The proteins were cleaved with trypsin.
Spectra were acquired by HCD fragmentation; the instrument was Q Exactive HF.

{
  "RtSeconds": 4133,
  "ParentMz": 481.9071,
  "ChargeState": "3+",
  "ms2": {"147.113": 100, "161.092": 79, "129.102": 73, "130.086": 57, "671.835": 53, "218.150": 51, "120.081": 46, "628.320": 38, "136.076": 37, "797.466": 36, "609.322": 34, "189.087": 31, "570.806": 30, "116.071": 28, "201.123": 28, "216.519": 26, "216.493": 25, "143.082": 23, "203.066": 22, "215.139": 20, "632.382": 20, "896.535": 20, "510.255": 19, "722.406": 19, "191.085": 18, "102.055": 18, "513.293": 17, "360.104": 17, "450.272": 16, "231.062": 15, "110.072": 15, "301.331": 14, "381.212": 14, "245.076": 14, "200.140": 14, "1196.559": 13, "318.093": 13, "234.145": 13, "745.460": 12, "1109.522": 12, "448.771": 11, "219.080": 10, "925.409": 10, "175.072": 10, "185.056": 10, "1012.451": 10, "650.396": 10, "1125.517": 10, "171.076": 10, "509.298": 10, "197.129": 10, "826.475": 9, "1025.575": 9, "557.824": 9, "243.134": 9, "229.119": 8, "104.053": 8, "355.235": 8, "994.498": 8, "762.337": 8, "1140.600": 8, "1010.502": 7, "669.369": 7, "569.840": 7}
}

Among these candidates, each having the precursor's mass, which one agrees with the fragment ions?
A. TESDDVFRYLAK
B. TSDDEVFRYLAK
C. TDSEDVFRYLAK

B, namely TSDDEVFRYLAK.

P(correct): 99%
Annotation: 147.113 y1 | 161.092 a2 | 129.102 y1-H2O | 130.086 y1-NH3 | 671.835 y11^2 | 218.150 y2 | 120.081 imm. F | 628.320 y10^2 | 136.076 imm. Y | 797.466 y6 | 189.087 b2 | 570.806 y9^2 | 201.123 y2-NH3 | 203.066 internal SD | 896.535 y7 | 102.055 imm. E | 513.293 y8^2 | 360.104 internal DDE | 231.062 internal DD | 245.076 internal DE | 200.140 y2-H2O | 318.093 internal SDD | 448.771 y7^2 | 175.072 internal SD-CO | 185.056 internal SD-H2O | 650.396 y5 | 171.076 b2-H2O | 1025.575 y8 | 229.119 internal EV | 1140.600 y9